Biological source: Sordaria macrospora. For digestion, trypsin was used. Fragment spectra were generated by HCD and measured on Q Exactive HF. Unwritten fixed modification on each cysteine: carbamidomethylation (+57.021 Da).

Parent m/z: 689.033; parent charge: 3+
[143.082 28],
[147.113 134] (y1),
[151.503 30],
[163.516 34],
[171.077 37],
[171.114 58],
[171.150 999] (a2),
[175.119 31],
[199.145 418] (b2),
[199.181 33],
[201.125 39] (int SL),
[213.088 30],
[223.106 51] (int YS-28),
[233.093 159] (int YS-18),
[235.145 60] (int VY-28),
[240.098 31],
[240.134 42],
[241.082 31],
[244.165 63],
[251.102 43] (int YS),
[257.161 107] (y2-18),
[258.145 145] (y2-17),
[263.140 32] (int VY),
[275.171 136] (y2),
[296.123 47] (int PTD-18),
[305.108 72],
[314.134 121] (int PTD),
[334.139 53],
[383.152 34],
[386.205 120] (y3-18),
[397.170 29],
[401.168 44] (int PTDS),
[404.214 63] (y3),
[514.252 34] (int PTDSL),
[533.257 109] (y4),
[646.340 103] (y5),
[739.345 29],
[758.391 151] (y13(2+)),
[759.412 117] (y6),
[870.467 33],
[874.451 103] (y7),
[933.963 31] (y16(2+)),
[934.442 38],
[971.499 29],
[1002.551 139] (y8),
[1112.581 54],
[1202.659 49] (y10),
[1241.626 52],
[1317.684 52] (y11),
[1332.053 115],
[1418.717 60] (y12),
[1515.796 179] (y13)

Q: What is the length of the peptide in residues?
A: It has 18 residues.

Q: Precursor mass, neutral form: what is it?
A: Result 2064.077 Da; calc: (m/z − 1.00728) × 3.

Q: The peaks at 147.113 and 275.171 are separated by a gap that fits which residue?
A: The difference is 128.058, which corresponds to glutamine (Q), residue mass 128.059.

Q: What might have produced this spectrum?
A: VVYSTPTDSLKDLLEEQK, 0.99

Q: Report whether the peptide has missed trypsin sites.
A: 1, located after K11.

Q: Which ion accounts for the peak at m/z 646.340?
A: The identity of the m/z 646.340 peak is y5: the last 5 residues (LEEQK), charge 1+.